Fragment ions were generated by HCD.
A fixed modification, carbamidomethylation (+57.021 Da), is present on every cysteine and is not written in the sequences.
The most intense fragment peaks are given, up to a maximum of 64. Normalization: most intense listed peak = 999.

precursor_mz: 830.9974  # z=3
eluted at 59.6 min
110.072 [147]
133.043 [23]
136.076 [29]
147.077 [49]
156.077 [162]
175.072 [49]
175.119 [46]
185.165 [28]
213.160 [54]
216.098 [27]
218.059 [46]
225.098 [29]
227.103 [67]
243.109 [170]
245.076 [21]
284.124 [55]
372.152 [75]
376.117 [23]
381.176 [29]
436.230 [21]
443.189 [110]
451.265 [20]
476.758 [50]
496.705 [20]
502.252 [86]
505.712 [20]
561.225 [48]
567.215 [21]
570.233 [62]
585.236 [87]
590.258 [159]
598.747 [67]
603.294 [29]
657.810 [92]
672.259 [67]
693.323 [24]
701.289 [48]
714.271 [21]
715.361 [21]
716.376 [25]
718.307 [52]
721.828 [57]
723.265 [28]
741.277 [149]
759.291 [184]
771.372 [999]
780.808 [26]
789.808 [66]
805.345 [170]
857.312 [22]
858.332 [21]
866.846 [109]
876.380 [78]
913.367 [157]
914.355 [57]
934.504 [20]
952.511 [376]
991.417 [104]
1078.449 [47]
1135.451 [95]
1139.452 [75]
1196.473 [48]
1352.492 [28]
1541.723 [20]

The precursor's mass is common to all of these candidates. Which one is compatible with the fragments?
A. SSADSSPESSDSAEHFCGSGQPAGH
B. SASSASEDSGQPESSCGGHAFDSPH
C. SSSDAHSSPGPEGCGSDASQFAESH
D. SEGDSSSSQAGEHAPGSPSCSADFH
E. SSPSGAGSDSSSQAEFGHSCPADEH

C: SSSDAHSSPGPEGCGSDASQFAESH. Matching b and y ions: 2 for A, 1 for B, 25 for C, 1 for D and 3 for E.

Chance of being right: 0.99
Explained peaks: 759.291 is b8, 243.109 is y2, 805.345 is y7, 156.077 is y1, 590.258 is y5, 913.367 is b10, 741.277 is y14++, 110.072 is Imm-H, 443.189 is y4, 866.846 is y17++, 991.417 is y9, 1135.451 is y11, 585.236 is b6, 876.380 is y8, 1139.452 is b12, 372.152 is y3, 672.259 is b7, 598.747 is b13++, 227.103 is int. PE, 789.808 is y15++, 570.233 is b12++, 284.124 is int. GPE, 718.307 is y6, 147.077 is a2, 175.072 is b2, 1196.473 is b13, 701.289 is y6-NH3, 561.225 is b12-H2O++, 1078.449 is y10, 218.059 is int. GC, 381.176 is int. PGPE, 225.098 is y2-H2O, 1352.492 is y13, 216.098 is int. SQ, 780.808 is y15-H2O++, 133.043 is Imm-C(cam), 858.332 is y17-NH3++, 567.215 is b6-H2O, 505.712 is b11++, 496.705 is b11-H2O++